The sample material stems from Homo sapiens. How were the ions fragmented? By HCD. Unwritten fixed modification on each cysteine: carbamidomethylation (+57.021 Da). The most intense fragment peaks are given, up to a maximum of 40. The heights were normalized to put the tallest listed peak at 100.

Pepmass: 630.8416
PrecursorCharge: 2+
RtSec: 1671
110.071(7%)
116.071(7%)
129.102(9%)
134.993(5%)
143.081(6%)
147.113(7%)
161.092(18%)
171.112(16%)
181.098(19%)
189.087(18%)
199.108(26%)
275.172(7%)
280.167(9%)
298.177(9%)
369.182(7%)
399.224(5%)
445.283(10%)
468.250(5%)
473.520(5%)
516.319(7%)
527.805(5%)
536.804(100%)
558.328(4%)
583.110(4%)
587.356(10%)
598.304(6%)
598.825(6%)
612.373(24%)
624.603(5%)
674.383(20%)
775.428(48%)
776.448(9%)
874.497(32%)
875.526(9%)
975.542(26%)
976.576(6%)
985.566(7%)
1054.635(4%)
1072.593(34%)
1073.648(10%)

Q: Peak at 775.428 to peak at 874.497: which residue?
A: A residue mass of 99.068, that of valine (V), matches the observed gap of 99.069.

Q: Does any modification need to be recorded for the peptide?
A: Negative.

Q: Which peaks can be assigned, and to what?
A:
147.113 y1 +K
275.172 y2 +Q
445.283 y4 +GL
516.319 y5 +A
587.356 y6 +A
674.383 y7 +S
775.428 y8 +T
874.497 y9 +V
975.542 y10 +T
1072.593 y11 +P
536.804 y11++
189.087 b2 +ST
129.102 y1-H2O
527.805 y11-H2O++
369.182 b4-H2O
468.250 b5-H2O
161.092 a2
143.081 int(AA)
171.112 int(GL)
181.098 int(TP-H2O)
199.108 int(TP)
280.167 int(PTV-H2O)
298.177 int(PTV)
399.224 int(TPTV)

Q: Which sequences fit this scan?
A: STPTVTSAAGLQK
Assignment confidence: 0.99

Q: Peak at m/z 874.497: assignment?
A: m/z: 874.497 | Ion: y9 | Description: the last 9 residues (VTSAAGLQK), charge 1+

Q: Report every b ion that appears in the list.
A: b2.